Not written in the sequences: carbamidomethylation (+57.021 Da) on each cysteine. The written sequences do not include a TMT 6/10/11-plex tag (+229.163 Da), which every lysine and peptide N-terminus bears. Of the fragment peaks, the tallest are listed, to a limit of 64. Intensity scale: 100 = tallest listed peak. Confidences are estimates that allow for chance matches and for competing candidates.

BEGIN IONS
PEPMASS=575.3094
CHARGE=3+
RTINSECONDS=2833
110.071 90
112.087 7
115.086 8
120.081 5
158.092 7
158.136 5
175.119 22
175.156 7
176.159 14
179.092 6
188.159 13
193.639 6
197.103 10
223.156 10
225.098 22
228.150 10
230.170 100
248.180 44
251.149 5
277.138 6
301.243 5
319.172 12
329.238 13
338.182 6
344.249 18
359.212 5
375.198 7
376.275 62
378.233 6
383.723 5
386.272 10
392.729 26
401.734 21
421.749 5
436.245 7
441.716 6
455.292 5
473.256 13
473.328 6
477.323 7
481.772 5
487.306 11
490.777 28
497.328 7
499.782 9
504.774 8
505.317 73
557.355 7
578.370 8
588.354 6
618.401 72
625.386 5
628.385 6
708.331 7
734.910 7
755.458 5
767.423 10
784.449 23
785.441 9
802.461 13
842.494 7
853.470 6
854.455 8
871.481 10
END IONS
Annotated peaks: 376.275: y1+ | 505.317: y2+ | 386.272: b1+ | 193.639: b1++ | 251.149: b2++ | 487.306: y2-H2O+ | 112.087: immonium R-NH3 | 120.081: immonium F | 230.170: cleaved tag
Suggested sequence: RDAEAWFNEK
Reliability: toss-up
Other possibilities: ENELPYGWEK as its M+1 isotope (long shot)
Observed mass: 1722.906 Da

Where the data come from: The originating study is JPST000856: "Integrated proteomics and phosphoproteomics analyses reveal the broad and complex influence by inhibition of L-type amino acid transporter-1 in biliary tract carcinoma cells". The sample was sourced from Homo sapiens. Sample conditions: strain: KKU-213; material: biliary tract cancer cells; extract: IMAC phosphopeptide enrichment. For digestion, trypsin was used. Mass spectrometer used: Q Exactive.